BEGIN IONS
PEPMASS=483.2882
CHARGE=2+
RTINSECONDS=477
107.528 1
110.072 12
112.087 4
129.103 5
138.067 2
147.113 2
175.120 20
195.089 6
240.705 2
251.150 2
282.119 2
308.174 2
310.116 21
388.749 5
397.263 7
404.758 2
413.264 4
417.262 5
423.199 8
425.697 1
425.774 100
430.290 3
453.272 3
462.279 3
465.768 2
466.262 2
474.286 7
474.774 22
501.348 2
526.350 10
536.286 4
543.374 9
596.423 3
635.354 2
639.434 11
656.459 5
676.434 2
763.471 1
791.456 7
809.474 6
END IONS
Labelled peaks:
y1	175.120
y3	430.290
y4	543.374
y5	656.459
y6^2	397.263
y7^2	425.774
b3	310.116
b4	423.199
b5	536.286
b6	635.354
b7	791.456
y3-NH3	413.264
y4-NH3	526.350
y5-NH3	639.434
y6-NH3^2	388.749
y7-NH3^2	417.262
a3	282.119
prec-H2O^2	474.286
prec-NH3^2	474.774
int(GH)	195.089
int(HI)	251.150
int(GHI)	308.174
immonium H	110.072
immonium R-NH3	112.087
First choice: DGHIIVRR (confidence 99%)
Theoretical neutral mass: 964.5566 Da
Intensity explained: 88%
Backbone bonds with an ion: 7 of 7
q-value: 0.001
Protein match: Phenylalanine--tRNA ligase beta subunit (pheT, A0A1M6F6K9)
Precursor neutral mass: 964.562 Da

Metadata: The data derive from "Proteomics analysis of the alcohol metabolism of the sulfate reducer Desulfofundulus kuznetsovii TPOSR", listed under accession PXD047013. Sample origin: Desulfofundulus sp. TPOSR. The digestion used trypsin. Acquired on Orbitrap Exploris 480 with HCD.